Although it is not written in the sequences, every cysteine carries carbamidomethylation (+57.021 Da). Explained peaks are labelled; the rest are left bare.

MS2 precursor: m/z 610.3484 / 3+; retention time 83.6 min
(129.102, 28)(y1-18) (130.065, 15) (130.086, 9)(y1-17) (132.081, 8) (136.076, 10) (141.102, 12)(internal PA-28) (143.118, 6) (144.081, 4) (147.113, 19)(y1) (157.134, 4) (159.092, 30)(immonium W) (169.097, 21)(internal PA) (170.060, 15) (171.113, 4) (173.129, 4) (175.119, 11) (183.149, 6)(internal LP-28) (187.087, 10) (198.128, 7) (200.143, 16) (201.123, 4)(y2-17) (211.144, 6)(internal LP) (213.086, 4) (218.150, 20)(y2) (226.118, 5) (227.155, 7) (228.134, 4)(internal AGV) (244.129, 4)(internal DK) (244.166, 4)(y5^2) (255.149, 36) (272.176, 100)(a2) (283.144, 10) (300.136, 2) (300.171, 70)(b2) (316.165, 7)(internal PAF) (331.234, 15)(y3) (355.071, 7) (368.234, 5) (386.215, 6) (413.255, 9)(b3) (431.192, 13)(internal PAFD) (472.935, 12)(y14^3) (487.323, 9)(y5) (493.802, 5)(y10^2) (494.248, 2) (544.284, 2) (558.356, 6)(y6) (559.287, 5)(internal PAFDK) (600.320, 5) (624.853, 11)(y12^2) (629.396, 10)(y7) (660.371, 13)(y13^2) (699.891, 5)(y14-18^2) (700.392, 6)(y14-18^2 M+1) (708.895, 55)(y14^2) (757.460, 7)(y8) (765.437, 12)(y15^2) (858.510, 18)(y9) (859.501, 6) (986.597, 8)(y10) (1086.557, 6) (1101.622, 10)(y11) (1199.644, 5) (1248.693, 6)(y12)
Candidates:
#1 WLLPAFDKTQAAGVLAK | 0.99
Monoisotopic mass: 1828.0247 Da | Precursor mass error: -0.7 ppm | Bonds covered: 14 of 16 | From protein: PBS lyase HEAT-like repeat protein (MXAN_2805, Q1D8K1) | Species: Myxococcus xanthus | Precursor neutral mass: 1828.023 Da | Stretches of unproven order: W1-L2, G13-V14

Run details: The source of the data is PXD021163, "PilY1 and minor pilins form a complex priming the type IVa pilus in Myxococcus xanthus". Taxon: Myxococcus xanthus DK 1622. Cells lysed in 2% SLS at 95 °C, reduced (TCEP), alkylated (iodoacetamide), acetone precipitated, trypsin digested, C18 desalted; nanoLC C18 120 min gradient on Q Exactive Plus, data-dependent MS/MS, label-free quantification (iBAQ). Conditions of this sample: strain: DK1622 derivative. Digestion: trypsin.